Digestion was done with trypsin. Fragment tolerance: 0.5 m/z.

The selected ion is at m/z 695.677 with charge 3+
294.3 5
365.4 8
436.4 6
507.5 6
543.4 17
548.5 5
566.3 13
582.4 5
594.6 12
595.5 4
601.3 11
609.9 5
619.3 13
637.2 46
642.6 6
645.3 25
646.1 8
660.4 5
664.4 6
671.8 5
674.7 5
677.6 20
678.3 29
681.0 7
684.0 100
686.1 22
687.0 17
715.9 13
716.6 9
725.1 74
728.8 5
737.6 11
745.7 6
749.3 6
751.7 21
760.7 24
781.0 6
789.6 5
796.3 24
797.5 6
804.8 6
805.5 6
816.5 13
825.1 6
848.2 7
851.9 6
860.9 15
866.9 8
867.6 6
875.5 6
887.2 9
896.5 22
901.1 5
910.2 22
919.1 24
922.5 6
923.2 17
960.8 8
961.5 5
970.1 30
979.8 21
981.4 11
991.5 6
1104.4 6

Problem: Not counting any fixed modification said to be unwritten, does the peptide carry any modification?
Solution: No, none to report.

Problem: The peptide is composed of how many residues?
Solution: Its length is 20 residues.

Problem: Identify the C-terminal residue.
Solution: Lysine, i.e. K.

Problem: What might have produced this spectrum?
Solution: TFSTEAPEQINATTSAAAFK
Reliability: 99%
Runners-up: none close

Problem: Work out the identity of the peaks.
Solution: 294.3: y2, 436.4: y4, 566.3: b5, 609.9: b11++, 619.3: b6-H2O, 637.2: b6, 645.3: b12++, 678.3: y7-NH3, 715.9: y14-H2O++, 725.1: y14++, 737.6: b14-H2O++, 760.7: y15++, 796.3: y8, 797.5: y8 M+1, 825.1: y16++, 860.9: b17++, 875.5: y17++, 896.5: b18++, 910.2: y18-H2O++, 919.1: y18++, 970.1: b19++, 981.4: y10, 991.5: b9, 1104.4: b10

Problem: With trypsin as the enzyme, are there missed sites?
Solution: The peptide contains none.